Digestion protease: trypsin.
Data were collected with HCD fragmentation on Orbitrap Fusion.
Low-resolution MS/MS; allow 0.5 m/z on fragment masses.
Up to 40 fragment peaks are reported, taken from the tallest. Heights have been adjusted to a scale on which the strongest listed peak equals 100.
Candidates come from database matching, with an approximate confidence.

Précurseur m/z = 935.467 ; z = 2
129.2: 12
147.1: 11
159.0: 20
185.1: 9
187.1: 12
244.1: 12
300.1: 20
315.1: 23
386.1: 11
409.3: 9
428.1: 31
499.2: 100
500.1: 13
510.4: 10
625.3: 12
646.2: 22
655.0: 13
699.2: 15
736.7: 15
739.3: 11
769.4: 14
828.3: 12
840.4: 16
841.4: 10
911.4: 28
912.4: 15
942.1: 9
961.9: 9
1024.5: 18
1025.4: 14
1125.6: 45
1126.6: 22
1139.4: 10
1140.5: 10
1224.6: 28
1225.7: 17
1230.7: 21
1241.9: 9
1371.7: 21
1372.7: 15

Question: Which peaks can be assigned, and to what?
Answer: 147.1 = y1 +K | 409.3 = y3 +YV | 510.4 = y4 +T | 625.3 = y5 +D | 739.3 = y6 +N | 840.4 = y7 +T | 911.4 = y8 +A | 1024.5 = y9 +L | 1125.6 = y10 +T | 1224.6 = y11 +V | 1371.7 = y12 +F | 185.1 = b2 +[Acetyl]-AA | 300.1 = b3 +D | 428.1 = b4 +Q | 499.2 = b5 +A | 646.2 = b6 +F | 828.3 = b8-H2O | 500.1 = b5 isotope | 841.4 = y7 isotope | 912.4 = y8 isotope | 1025.4 = y9 isotope | 1126.6 = y10 isotope | 1225.7 = y11 isotope | 1372.7 = y12 isotope

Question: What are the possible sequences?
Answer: [Acetyl]-AADQAFVTLATNDTYVK
Confidence in the match: 99%

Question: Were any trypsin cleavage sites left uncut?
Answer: No site was missed.

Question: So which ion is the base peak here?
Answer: m/z 499.2 is assigned as b5, that is, the first 5 residues (AADQA), charge 1+.